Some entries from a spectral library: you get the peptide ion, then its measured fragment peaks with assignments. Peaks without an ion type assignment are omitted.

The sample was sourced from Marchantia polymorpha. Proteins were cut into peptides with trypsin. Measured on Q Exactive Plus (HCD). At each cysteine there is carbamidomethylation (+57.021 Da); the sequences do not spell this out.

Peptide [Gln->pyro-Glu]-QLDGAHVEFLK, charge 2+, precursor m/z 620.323
101.0710, 12 Imm-Q
102.0552, 4 Imm-E
110.0712, 25 Imm-H
120.0806, 35 Imm-F
129.0655, 4 internal GA
129.1019, 59 y1-H2O+
130.0859, 56 y1-NH3+
147.1123, 100 y1+
197.1277, 20 a2+
201.1225, 10 internal LD-CO
225.1223, 20 b2+
229.1170, 5 internal LD
237.1336, 4 internal HV
242.1846, 5 y2-H2O+
260.1958, 30 y2+
340.1492, 13 b3+
366.1746, 5 internal HVE
376.1866, 4 internal VEF
386.7195, 38 y6++
397.1703, 32 b4+
407.2636, 22 y3+
422.2409, 7 y7++
450.7491, 47 y8++
508.2628, 23 y9++
513.2445, 7 internal HVEF
518.2916, 5 y4-H2O+
536.3057, 23 y4+
577.2702, 18 a6+
605.2651, 47 b6+
611.3152, 18 prec-H2O++
635.3743, 29 y5+
676.3395, 7 a7+
704.3336, 27 b7+
772.4327, 35 y6+
826.4471, 8 y7-NH3+
833.3753, 66 b8+
843.4646, 6 y7+
900.4952, 7 y8+
952.4496, 13 a9+
980.4429, 80 b9+
1015.5197, 5 y9+
1065.5393, 5 a10+
1093.5273, 29 b10+
Est. probability: 99%

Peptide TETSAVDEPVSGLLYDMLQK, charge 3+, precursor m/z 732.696
102.0552, 11 Imm-E
129.1018, 9 y1-H2O+
130.0861, 10 y1-NH3+
136.0752, 18 Imm-Y
147.1125, 22 y1+
169.1333, 23 internal PV-CO
197.1282, 14 internal PV
203.1021, 34 a2+
231.0965, 42 b2+
242.1502, 7 internal LQ
245.0759, 17 internal DE
257.1600, 8 y2-H2O+
258.1437, 36 y2-NH3+
266.1497, 7 internal PVS-H2O
275.1704, 20 y2+
284.1596, 11 internal PVS
371.2267, 7 y3-NH3+
388.2521, 14 y3+
392.1797, 8 internal LYD
410.1348, 10 internal YDM
447.2194, 19 y7-NH3++
472.2025, 10 b5-H2O+
490.2103, 12 b5+
519.2955, 25 y4+
523.2192, 7 internal LYDM
571.2700, 12 b6-H2O+
589.2816, 15 b6+
634.3217, 34 y5+
682.3643, 7 y12++
682.8647, 10 y12++ 13C
704.3044, 20 b7+
797.3846, 100 y6+
815.3383, 30 b8-H2O+
833.3489, 41 b8+
910.4674, 61 y7+
1023.5509, 12 y8+
1080.5790, 26 y9+
1155.5035, 10 b12-H2O+
1167.6062, 51 y10+
1173.5220, 14 b12+
1266.6632, 6 y11+
Est. probability: 99%

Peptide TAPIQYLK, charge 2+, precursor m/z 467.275
101.0712, 12 Imm-Q
129.1022, 14 y1-H2O+
130.0862, 12 y1-NH3+
136.0751, 3 Imm-Y
141.1019, 3 internal AP-CO
145.0969, 84 a2+
147.1125, 20 y1+
155.0814, 2 b2-H2O+
169.0965, 3 internal AP
173.0918, 32 b2+
183.1489, 31 internal PI-CO
211.1436, 12 internal PI
242.1482, 3 a3+
260.1965, 5 y2+
264.1334, 2 internal QY-CO
270.1444, 2 b3+
292.1288, 3 internal QY
339.2021, 22 internal PIQ
381.2307, 100 y6++
405.2107, 8 internal IQY
423.2596, 10 y3+
502.2652, 18 internal PIQY
533.3080, 8 y4-H2O+
534.2932, 12 y4-NH3+
551.3181, 29 y4+
615.3499, 7 internal PIQYL
664.4017, 23 y5+
761.4543, 49 y6+
832.4847, 2 y7+
Est. probability: 99%